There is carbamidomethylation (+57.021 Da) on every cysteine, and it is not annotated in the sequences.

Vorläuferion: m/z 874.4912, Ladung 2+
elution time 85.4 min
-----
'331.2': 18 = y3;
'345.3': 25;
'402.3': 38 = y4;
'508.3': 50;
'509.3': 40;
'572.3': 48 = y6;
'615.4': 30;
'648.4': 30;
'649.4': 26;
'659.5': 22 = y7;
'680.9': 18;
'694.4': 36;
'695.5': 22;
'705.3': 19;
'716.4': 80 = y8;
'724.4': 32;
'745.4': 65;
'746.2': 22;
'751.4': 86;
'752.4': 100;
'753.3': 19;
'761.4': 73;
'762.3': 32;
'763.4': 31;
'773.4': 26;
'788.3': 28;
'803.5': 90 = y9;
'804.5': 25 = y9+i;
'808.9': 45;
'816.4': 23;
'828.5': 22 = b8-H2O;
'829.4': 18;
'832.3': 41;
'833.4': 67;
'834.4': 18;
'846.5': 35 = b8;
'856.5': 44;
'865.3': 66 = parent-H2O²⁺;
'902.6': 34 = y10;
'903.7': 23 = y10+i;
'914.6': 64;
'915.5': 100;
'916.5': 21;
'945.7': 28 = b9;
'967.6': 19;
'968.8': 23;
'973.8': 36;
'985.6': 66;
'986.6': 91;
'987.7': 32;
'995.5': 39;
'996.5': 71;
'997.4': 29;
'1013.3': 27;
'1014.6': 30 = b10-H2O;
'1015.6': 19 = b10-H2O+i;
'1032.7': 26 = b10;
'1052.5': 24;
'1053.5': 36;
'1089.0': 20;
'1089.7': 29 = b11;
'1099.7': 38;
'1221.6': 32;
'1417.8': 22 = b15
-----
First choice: LVVATYQAVSGSGLAGVR (prob. 90%)
Formula: C77H130N22O24
Calculated mass: 1746.9628 Da
Error: +2.9 ppm
Intensity explained: 26%
Bonds covered: 7 of 17
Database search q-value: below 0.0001
From protein: Aspartate-semialdehyde dehydrogenase (asd, U1EYL2)
Residues: 148-165
Organism: Cutibacterium granulosum

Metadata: Sample: Cutibacterium granulosum DSM 20700. Proteins were proteolysed with trypsin. Mass spectrometer Orbitrap Fusion Lumos, fragmentation CID. Fragments were measured at unit resolution, so match them within 0.5 m/z.